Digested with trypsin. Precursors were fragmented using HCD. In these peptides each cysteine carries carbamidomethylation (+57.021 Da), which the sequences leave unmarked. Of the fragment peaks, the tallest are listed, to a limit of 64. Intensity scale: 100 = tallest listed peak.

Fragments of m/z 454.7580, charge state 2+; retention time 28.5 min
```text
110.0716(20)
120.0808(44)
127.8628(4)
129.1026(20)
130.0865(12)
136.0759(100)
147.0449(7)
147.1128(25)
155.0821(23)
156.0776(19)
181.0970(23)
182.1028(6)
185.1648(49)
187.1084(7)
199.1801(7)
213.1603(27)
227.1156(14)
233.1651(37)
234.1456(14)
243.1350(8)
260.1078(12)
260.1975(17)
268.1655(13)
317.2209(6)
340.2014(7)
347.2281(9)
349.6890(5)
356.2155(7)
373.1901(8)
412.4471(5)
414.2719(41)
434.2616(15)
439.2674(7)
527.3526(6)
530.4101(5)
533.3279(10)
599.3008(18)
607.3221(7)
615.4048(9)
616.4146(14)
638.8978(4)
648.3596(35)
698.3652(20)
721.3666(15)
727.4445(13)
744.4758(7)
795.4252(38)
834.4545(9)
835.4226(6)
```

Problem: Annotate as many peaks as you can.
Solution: y1 +K (147.1128) | y2 +S (234.1456) | y3 +L (347.2281) | y4 +S (434.2616) | y5 +V (533.3279) | y6 +D (648.3596) | y7 +F (795.4252) | y1-H2O (129.1026) | y1-NH3 (130.0865) | a2 (233.1651) | imm. F (120.0808)

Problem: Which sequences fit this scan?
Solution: IFDVSLSK
Reliability: confident

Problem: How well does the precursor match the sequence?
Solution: The calculated value is m/z 454.7580, and the resulting error is 0.0 ppm.

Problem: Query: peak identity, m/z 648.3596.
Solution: m/z 648.3596 is labelled y6, which refers to the last 6 residues (DVSLSK), charge 1+.